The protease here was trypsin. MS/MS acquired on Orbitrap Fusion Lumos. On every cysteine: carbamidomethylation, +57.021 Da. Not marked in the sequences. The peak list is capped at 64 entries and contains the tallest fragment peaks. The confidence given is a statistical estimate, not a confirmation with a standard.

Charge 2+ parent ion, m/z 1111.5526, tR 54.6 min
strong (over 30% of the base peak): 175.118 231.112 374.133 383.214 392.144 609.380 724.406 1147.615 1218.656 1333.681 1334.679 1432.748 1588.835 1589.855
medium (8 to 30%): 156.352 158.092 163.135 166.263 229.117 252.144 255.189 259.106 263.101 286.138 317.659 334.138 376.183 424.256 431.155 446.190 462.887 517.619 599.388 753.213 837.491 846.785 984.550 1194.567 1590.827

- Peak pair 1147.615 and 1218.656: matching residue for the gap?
  A residue mass of 71.037, that of alanine (A), matches the observed gap of 71.041.

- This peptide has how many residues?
  Residues: 19.

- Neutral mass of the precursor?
  2221.091 Da, which is the difference m/z − 1.00728 multiplied by 2.

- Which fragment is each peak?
  y1 175.118, y3 383.214, y5 609.380, y6 724.406, y7 837.491, y8 984.550, y9 1147.615, y10 1218.656, y11 1333.681, y12 1432.748, y14 1588.835, b3 392.144, y1-NH3 158.092, b2-H2O 259.106, b3-H2O 374.133, int(DL) 229.117, int(FD) 263.101, int(EGV) 286.138, int(FDL) 376.183, y11 isotope 1334.679

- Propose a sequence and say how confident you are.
  EFDLEGVVDAYFLDLIAHR
P(correct): 99%

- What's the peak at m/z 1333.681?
  Peak at m/z 1333.681, assigned y11: the last 11 residues (DAYFLDLIAHR), charge 1+.

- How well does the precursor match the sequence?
  The mass error is -6.7 ppm, as the calculated m/z is 1111.5600.